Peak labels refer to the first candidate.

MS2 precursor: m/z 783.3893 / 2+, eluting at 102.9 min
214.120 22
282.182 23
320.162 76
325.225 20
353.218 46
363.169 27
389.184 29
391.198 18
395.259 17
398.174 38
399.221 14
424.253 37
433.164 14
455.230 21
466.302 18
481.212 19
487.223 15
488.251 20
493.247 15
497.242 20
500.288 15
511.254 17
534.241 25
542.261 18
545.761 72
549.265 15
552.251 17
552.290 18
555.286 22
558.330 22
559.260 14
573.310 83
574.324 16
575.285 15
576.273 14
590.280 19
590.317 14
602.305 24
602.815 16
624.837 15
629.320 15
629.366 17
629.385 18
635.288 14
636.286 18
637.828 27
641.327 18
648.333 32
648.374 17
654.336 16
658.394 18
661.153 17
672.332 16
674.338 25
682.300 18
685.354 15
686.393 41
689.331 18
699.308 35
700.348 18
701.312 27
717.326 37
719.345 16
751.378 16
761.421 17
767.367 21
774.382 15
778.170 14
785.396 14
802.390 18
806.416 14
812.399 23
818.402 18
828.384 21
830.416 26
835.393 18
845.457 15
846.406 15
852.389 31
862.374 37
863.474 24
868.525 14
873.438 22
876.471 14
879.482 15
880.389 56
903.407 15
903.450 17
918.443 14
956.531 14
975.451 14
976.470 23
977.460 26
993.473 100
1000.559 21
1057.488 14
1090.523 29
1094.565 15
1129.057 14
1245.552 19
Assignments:
int. AAA	214.120
int. PIA	282.182
b(3)+	320.162
int. PIAA	353.218
y(4)+	363.169
int. FYS	398.174
int. PIAAA	424.253
int. SFYL	511.254
b(5)-H2O+	552.251
y(6)+	573.310
y(7)+	686.393
a(6)+	689.331
b(6)-H2O+	699.308
b(6)+	717.326
parent-H2O++	774.382
a(7)+	852.389
b(7)-H2O+	862.374
b(7)+	880.389
b(8)+	993.473
b(9)+	1090.523
Rank 1: TAFYSFYLPIAAAM, 0.90
Modified residues: none
Chemical formula: C77H108N14O19S
Theoretical neutral mass: 1564.7636 Da
Precursor error: +0.3 ppm
Backbone bonds with an ion: 6 of 13
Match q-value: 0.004
From protein: Farnesyl pyrophosphate synthase (FDPS, P14324)
Position in protein: 267-280

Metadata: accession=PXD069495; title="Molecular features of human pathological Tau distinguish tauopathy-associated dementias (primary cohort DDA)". The sample was prepared from Homo sapiens. Conditions of this sample: material: cerebral cortex; clinical group: chronic traumatic encephalopathy; extract: sarkosyl-insoluble fraction. Protease used: trypsin. MS used: timsTOF Pro.